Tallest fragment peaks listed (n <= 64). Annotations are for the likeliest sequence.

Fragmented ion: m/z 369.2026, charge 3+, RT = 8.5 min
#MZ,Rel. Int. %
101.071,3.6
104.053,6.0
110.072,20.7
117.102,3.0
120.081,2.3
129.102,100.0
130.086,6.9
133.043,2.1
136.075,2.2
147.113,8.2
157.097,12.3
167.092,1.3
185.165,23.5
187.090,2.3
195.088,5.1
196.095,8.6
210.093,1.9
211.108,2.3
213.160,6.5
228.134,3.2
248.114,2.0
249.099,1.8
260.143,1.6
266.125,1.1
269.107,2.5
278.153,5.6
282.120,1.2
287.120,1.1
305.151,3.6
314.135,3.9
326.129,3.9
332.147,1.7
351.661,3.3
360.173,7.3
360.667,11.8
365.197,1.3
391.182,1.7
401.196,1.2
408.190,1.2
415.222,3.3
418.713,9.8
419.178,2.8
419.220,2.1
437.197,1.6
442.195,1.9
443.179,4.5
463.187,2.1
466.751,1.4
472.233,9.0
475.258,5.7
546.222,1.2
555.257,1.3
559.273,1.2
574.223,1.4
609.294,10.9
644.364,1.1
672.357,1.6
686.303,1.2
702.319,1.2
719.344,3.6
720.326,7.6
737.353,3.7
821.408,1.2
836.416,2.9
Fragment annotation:
y1+	147.11
y2+	278.15
y4+	472.23
y5+	609.29
y5++	305.15
y6+	737.35
y7+	836.42
y7++	418.71
y8++	475.26
b2+	157.10
y1-NH3+	130.09
y2-H2O+	260.14
y6-NH3+	720.33
y6-NH3++	360.67
a2+	129.10
int HG-CO	167.09
int VI-CO	185.17
int HG	195.09
int VI	213.16
int VQ	228.13
int QH	266.13
int HM	269.11
int GHM	326.13
int HGH	332.15
int HGHM	463.19
imm. Q	101.07
imm. M	104.05
imm. H	110.07
First choice: GVIVQHGHMK
Confidence in the match: firm
Precursor mass error: -0.2 ppm | Explained intensity: 77% | Bond coverage: 7 of 9 | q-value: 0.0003 | Measured neutral mass: 1104.586 Da | Order not fixed by the main ion series: G1-V2, G7-H8
Probable second peptide in the scan: HSGHMFC[Carbamidomethyl]TK [z=3] - b3+ 282.12, y3+ 408.19, b4+ 419.18, y4+ 555.26, y5+ 686.30

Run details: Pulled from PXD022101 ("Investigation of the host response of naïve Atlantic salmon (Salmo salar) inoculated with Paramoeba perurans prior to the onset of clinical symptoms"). Sampled organism(s): Salmo salar. Sample conditions: material: blood serum. Proteins were proteolysed with trypsin. Instrument = Q Exactive; fragmentation = HCD.